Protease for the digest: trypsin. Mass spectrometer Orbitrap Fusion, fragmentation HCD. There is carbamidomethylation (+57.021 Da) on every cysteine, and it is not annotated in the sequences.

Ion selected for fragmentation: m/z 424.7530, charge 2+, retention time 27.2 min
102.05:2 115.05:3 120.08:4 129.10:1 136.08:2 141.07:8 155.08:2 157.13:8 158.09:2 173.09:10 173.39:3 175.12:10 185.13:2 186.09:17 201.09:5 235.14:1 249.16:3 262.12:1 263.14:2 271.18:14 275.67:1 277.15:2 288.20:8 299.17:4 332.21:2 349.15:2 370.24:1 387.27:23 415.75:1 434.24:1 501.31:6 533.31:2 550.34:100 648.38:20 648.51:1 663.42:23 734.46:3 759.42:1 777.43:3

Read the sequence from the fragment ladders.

From precursor m/z 424.7530 and charge 2+, the neutral mass comes to 847.491 Da.

With water plus a proton (19.018) as the starting point, the y ladder from the C-terminus reads:
y1 175.12: +156.10 = R
y2 288.20: +113.08 = L/I
y3 387.27: +99.07 = V
y4 550.34: +163.07 = Y
y5 663.42: +113.08 = L/I
y6 734.46: +71.04 = A
Last y ion to MH+: 114.04 = tentatively N, or G + G

In the b series, reading runs from the N-terminus and begins at a proton (1.007):
b? 115.05: +114.04 = tentatively N, or G + G
b? 186.09: +71.04 = A
b? 299.17: +113.08 = L/I

Together the steps give (114.04 Da)ALYVLR, with each open stretch written as its mass. Each L may be isoleucine.

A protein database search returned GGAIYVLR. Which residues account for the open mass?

114.04 Da is GG, whose residues add up to 114.043.
Its calculated mass is 847.492 Da, and the precursor gives 847.491.

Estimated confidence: 99%
Peak labels:
y1	175.12
y2	288.20
y3	387.27
y4	550.34
y4^2	275.67
y5	663.42
y5^2	332.21
y6	734.46
b2	115.05
b3	186.09
b4	299.17
y2-17	271.18
y3-17	370.24
y4-17	533.31
a3	158.09
prec-18^2	415.75
internal AI-28	157.13
internal AI	185.13
internal YV-28	235.14
internal IY-28	249.16
internal YV	263.14
internal IY	277.15
Imm-Y	136.08